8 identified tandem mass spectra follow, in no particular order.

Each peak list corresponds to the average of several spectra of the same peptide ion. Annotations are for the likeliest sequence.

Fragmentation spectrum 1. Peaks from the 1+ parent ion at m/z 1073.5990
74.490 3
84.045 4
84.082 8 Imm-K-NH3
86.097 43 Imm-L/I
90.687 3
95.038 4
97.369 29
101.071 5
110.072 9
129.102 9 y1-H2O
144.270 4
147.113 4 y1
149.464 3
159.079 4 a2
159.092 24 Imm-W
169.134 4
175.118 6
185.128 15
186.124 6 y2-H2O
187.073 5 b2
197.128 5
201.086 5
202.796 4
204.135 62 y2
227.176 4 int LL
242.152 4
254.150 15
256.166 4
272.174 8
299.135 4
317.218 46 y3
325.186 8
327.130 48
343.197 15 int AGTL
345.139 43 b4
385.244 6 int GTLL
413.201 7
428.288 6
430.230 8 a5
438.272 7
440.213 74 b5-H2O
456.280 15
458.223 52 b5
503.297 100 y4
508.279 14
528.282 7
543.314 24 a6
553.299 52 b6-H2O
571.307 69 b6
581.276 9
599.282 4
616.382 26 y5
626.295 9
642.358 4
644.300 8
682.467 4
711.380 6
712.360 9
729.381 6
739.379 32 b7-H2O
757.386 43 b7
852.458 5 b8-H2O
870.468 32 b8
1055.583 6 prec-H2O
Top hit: DAGTLLWLGK
Match confidence: 0.99
Next best: n/a
Monoisotopic mass: 1072.5917 Da; Taxon: Escherichia coli

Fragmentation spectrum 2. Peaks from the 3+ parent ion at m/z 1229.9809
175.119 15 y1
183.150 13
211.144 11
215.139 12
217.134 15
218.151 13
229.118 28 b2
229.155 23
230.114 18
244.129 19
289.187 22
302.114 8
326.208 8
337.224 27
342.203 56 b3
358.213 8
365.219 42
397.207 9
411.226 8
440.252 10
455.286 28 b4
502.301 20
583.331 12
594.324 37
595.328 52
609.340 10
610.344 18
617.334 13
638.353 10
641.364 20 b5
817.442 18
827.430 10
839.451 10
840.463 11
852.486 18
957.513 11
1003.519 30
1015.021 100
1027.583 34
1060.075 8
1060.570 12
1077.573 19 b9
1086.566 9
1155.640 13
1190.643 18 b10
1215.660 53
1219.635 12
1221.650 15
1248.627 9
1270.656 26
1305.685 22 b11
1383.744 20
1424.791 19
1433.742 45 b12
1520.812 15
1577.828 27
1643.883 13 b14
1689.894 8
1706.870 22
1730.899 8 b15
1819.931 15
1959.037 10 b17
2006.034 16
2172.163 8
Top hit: DLLIWLEGHLDQPLSLDN[+0.9840]VAAKAGYSKWHLQR
Match confidence: 0.85
Next best: none of these, 0.15
Monoisotopic mass: 3686.9209 Da; Taxon: Escherichia coli

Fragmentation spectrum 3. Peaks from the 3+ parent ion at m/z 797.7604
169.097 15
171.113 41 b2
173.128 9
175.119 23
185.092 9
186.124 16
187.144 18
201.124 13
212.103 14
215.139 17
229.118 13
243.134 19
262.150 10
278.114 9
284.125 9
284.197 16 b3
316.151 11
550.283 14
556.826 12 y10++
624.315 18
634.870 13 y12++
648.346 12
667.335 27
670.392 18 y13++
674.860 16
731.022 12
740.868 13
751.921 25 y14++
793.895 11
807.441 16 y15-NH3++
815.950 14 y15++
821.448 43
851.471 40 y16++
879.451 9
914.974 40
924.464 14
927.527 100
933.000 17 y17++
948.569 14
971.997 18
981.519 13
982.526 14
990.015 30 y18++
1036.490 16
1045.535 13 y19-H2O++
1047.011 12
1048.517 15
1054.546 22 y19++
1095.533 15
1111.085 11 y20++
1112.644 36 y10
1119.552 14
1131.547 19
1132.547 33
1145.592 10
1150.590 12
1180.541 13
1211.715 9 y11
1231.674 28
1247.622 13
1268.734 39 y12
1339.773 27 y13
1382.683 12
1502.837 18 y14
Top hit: AVIENYAQYAGVKPEQVLVSRG
Match confidence: 0.98
Next best: n/a
Monoisotopic mass: 2390.2594 Da; Taxon: Escherichia coli

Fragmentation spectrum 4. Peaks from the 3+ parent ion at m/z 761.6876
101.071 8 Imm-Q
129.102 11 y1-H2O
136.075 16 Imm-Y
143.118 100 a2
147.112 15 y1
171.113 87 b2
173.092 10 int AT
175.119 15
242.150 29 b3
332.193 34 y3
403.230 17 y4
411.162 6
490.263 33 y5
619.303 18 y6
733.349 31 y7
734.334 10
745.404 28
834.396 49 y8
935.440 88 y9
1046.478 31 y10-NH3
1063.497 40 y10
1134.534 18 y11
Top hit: AVATGSAYAENNAQTTNESAGQK
Match confidence: 0.99
Next best: n/a
Monoisotopic mass: 2282.0411 Da; Taxon: Escherichia coli

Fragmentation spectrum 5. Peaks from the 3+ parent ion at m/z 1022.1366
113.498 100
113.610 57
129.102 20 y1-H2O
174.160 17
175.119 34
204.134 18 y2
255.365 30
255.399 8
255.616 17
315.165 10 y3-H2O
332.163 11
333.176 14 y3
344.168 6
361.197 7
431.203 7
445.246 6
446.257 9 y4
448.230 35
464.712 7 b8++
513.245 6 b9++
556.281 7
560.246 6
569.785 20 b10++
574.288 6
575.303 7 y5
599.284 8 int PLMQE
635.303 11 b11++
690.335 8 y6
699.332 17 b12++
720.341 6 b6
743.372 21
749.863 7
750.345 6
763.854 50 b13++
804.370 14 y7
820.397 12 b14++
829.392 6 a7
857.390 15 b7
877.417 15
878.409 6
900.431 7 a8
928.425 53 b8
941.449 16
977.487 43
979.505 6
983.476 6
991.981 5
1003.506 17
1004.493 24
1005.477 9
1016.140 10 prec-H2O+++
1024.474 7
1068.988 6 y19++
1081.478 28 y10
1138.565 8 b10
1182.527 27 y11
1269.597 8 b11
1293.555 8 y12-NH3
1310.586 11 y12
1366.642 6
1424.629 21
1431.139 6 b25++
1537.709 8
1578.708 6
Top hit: AYVDRDHAPLMQEIN[+0.9840]QTGGYNDEIEGK
Match confidence: 0.98
Next best: n/a
Monoisotopic mass: 3063.3880 Da; Taxon: Escherichia coli

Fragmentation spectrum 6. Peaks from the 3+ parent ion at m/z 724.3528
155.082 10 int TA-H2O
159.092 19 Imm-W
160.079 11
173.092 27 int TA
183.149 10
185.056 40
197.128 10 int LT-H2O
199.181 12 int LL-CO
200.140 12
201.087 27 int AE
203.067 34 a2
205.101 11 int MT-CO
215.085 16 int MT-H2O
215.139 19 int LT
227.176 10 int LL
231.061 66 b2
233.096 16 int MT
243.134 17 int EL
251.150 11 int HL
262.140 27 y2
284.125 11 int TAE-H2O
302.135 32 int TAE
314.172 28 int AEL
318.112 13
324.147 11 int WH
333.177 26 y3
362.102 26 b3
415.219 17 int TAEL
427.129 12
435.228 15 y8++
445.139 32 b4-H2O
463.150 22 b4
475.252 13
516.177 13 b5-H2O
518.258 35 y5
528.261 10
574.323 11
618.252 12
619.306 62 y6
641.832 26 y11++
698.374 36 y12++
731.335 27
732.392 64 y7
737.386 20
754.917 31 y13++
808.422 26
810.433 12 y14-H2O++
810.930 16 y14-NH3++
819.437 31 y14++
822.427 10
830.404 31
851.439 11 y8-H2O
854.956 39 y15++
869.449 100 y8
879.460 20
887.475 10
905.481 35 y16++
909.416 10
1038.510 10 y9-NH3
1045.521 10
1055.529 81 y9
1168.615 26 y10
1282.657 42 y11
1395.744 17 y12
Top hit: DDMTAELLNLWHLTGQADK
Match confidence: 0.99
Next best: n/a
Monoisotopic mass: 2170.0365 Da; Taxon: Escherichia coli

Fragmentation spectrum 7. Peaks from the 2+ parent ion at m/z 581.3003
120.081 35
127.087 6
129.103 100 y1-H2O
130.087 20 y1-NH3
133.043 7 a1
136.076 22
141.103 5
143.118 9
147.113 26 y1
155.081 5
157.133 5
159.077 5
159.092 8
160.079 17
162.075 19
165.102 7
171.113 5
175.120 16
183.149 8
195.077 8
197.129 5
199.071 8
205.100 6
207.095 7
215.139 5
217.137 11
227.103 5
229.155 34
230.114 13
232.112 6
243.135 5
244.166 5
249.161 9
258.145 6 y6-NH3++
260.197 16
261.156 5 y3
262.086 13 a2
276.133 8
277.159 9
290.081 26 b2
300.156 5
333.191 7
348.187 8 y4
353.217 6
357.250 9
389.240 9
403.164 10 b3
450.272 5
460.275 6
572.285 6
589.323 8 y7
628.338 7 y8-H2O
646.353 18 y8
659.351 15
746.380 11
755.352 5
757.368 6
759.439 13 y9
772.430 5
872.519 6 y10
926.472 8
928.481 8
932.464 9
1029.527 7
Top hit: C[+57.0215]EILGGALSGGK
Match confidence: 0.99
Next best: n/a
Monoisotopic mass: 1160.5860 Da; Taxon: Escherichia coli

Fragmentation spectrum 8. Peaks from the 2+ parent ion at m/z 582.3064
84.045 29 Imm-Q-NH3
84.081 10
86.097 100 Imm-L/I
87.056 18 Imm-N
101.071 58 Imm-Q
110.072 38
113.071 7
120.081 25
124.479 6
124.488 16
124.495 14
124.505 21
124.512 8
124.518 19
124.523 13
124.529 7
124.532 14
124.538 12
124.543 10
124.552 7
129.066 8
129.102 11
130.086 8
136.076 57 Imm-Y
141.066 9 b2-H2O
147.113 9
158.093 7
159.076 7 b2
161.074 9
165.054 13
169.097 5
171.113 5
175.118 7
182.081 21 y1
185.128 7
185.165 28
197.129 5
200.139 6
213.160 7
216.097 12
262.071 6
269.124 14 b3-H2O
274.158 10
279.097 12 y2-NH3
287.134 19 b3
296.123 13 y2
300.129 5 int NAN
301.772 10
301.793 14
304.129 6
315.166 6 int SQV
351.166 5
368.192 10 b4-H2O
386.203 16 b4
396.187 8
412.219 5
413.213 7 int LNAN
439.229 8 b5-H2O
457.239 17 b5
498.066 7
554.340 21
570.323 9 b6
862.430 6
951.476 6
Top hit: ASQVAILNANY
Match confidence: 0.99
Next best: n/a
Monoisotopic mass: 1162.5982 Da; Taxon: Escherichia coli

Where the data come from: The sample was prepared from Escherichia coli. Fragmentation: HCD.